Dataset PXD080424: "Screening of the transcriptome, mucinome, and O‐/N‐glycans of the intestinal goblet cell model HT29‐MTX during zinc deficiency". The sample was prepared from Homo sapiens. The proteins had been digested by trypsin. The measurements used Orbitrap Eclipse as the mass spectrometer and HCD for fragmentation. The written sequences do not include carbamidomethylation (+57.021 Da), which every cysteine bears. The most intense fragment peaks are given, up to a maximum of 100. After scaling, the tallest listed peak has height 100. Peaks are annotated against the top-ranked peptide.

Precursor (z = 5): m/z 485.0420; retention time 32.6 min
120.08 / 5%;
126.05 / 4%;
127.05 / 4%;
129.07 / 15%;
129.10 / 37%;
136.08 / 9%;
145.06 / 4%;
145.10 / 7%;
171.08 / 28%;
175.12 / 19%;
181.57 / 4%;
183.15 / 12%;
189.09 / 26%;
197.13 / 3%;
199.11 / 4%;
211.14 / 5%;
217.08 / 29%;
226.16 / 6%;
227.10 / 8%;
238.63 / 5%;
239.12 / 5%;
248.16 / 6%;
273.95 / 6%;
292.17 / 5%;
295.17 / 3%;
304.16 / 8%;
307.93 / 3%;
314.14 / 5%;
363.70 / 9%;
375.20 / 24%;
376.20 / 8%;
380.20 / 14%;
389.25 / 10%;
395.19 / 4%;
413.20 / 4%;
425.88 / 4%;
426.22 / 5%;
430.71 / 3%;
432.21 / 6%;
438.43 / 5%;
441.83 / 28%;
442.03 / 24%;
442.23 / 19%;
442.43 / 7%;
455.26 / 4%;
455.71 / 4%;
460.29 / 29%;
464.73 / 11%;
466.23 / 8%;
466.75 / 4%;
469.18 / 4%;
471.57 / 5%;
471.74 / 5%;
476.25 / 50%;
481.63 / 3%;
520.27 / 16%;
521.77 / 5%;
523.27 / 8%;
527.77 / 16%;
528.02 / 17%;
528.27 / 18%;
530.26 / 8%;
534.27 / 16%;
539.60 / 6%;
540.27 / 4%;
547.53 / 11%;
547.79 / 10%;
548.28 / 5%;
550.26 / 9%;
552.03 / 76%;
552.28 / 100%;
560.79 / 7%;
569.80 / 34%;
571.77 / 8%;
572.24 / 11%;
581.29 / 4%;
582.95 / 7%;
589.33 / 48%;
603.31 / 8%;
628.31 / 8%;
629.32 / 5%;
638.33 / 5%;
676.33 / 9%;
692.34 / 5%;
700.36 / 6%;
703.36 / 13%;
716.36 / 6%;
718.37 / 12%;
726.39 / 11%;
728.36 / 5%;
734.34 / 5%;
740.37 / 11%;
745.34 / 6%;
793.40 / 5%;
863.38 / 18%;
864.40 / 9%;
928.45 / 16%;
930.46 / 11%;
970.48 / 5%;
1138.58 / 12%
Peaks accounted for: 175.12 -> y1 +R; 389.25 -> y3 +TL; 460.29 -> y4 +A; 589.33 -> y5 +E; 295.17 -> y5++; 726.39 -> y6 +H; 363.70 -> y6++; 928.45 -> y8 +SD; 464.73 -> y8++; 1138.58 -> y10 +PI; 569.80 -> y10++; 380.20 -> y10+++; 638.33 -> y11++ +H; 425.88 -> y11+++; 471.57 -> y12+++ +H; 628.31 -> y16+++; 703.36 -> y18+++ +PK; 441.83 -> y19^5 +P; 217.08 -> b2 +TD; 314.14 -> b3 +P; 560.79 -> y10-H2O++; 629.32 -> y11-H2O++; 189.09 -> a2; 481.63 -> prec-NH3^5; 413.20 -> internal PISD; 550.26 -> internal PISDH; 426.22 -> y11+++ isotope; 442.03 -> y19^5 isotope; 442.23 -> y19^5 2nd isotope
Sequences that fit:
1. TDPPKTHMTHHPISDHEATLR	0.99
PTMs: none; Chemical formula: C103H161N33O33S; Precursor error: +3.3 ppm; Intensity explained: 34%; Bonds covered: 12 of 20; Protein: HLA class I histocompatibility antigen, A alpha chain (HLA-A, P04439); Protein positions: 206-226; Organism: Homo sapiens; Observed mass: 2420.174 Da; Residues whose order the peaks leave open: T1-D2, P4-K5, T6-T9, P12-I13, S14-D15, T19-L20
Looks chimeric with: YKPESEELTAER/3 at m/z 484.57, with 304.16 -> y2; 375.20 -> y3; 476.25 -> y4; 718.37 -> y6; 734.34 -> b6; 863.38 -> b7